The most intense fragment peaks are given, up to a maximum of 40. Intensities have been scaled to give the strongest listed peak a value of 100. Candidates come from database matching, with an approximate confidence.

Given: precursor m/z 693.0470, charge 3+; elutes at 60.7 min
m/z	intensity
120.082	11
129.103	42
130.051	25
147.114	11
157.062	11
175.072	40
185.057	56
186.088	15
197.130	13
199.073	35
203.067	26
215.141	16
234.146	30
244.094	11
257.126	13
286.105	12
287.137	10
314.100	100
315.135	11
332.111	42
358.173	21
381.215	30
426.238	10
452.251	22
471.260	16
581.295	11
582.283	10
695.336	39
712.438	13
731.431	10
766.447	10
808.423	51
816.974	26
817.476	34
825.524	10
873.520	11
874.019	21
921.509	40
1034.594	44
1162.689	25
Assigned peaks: 147.114 = y1; 234.146 = y2; 381.215 = y3; 452.251 = y4; 581.295 = y5; 695.336 = y6; 808.423 = y7; 921.509 = y8; 1034.594 = y9; 1162.689 = y10; 766.447 = y14^2; 816.974 = y15^2; 873.520 = y16^2; 203.067 = b2; 332.111 = b3; 129.103 = y1-H2O; 185.057 = b2-H2O; 314.100 = b3-H2O; 175.072 = a2; 186.088 = int. AN; 197.130 = int. IT-H2O; 215.141 = int. IT; 244.094 = int. NE; 257.126 = int. ANA; 287.137 = int. TAN; 358.173 = int. TANA; 120.082 = imm(F); 817.476 = y15^2 iso1; 874.019 = y16^2 iso1
Suggested sequence: DSEITANALKILLNEAFSK (firm, 99%)
Elemental formula: C92H153N23O31; Calculated mass: 2076.1103 Da; Intensity explained: 83%; Cleavages seen: 14 of 18; Protein match: Calpain-8 (CAPN8, A6NHC0); Taxon: Homo sapiens; Measured neutral mass: 2076.119 Da

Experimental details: The sample under study is from Homo sapiens. For digestion, trypsin was used. For these spectra the fragmentation method was HCD.